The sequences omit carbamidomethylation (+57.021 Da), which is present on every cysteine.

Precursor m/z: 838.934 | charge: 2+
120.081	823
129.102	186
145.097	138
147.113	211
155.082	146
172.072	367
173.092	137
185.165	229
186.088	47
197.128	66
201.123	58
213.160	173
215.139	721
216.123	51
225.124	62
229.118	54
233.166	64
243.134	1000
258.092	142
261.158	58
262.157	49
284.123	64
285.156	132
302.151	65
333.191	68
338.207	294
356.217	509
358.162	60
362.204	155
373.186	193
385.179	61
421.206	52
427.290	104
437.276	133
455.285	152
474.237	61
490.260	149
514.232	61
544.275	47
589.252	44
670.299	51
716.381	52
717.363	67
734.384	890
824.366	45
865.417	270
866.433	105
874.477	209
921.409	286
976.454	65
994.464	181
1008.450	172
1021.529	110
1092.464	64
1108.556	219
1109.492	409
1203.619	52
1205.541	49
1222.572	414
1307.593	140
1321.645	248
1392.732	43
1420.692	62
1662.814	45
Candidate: EIIVLDEMPFQTNK
Est. probability: 99%
Alternatives: -
Formula: C75H121N17O24S | Calculated monoisotopic mass: 1675.8491 Da | Protein match: DNA gyrase subunit A (gyrA, P48370) | Order not shown by the fragments: E1-I2, P9-F10
Matched peaks: 120.08 immonium F, 129.10 y1-H2O, 147.11 y1, 185.17 internal IV-CO, 201.12 internal LD-CO, 213.16 internal IV, 215.14 a2, 225.12 b2-H2O, 229.12 internal LD, 243.13 b2, 261.16 y2, 338.21 b3-H2O, 356.22 b3, 358.16 internal LDE, 362.20 y3, 373.19 internal PFQ, 427.29 a4, 437.28 b4-H2O, 455.29 b4, 474.24 internal PFQT, 490.26 y4, 716.38 y6-H2O, 717.36 y6-NH3, 734.38 y6, 865.42 y7, 866.43 y7 isotope, 976.45 y8-H2O, 994.46 y8, 1092.46 y9-NH3, 1109.49 y9, 1205.54 y10-NH3, 1222.57 y10, 1321.65 y11

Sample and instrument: Conditions of this sample: organism: Helicobacter pylori. The enzyme used for digestion was trypsin.